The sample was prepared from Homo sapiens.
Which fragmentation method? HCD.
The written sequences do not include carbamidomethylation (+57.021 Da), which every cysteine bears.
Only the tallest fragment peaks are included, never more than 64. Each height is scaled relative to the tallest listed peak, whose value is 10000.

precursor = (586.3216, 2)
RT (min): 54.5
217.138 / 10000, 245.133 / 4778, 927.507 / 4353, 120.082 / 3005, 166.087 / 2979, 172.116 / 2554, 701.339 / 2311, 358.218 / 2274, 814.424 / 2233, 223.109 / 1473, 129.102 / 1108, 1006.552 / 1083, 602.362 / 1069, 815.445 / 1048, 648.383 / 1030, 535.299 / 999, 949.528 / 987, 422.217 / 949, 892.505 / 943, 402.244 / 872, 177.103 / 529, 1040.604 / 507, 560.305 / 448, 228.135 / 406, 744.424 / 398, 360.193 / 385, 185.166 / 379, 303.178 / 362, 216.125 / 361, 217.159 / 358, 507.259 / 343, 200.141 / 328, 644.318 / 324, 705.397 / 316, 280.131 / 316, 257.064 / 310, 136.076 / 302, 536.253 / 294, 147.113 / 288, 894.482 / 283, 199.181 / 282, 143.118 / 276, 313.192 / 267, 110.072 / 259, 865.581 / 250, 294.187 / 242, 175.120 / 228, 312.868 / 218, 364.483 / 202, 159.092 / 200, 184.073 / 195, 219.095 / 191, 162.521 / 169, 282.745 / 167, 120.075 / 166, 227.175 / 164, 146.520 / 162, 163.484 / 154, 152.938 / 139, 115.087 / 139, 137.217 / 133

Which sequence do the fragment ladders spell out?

From precursor m/z 586.3216 and charge 2+, the neutral mass comes to 1170.629 Da.

y fragments, read from the C-terminus, starting with one water and one proton (19.018):
y1 166.087: +147.069 = F
y2 223.109: +57.022 = G
y3 280.131: +57.022 = G
y5 507.259: +227.128 = a gap that may be A + R, or L/I + N, or Q + V (this step gives no order)
y6 644.318: +137.059 = H
y7 701.339: +57.021 = G
y8 814.424: +113.085 = L/I
y9 927.507: +113.083 = L/I
From the final y ion to the whole peptide (MH+): 244.13 = a gap that may be F + P, or L/I + M (this step gives no order)

b ladder from the N-terminus, baseline proton = 1.007:
b2 245.133: +244.126 = a gap that may be F + P, or L/I + M (this step gives no order)
b3 358.218: +113.085 = L/I
b 892.505: +534.287 = residues left unassigned
b 949.528: +57.023 = G
b 1006.552: +57.024 = G
Remainder from the last b ion to MH+ minus water: 147.07 = F

Together the steps give {244.126}LLGH{227.128}GGF, with each open stretch written as its mass. Any L could be I.

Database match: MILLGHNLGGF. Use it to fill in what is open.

244.126: MI, 244.125 by calculation
227.128: NL, 227.127 by calculation
Its calculated mass is 1170.622 Da, and the precursor gives 1170.629.

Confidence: secure
Assignments: 110.072 imm(H), 120.082 imm(F), 166.087 y1, 199.181 internal IL-CO, 200.141 internal NL-CO, 217.138 a2, 223.109 y2, 227.175 internal IL, 228.135 internal NL, 245.133 b2, 280.131 y3, 358.218 b3, 422.217 internal LGHN, 507.259 y5, 644.318 y6, 701.339 y7, 814.424 y8, 892.505 b8, 927.507 y9, 949.528 b9, 1006.552 b10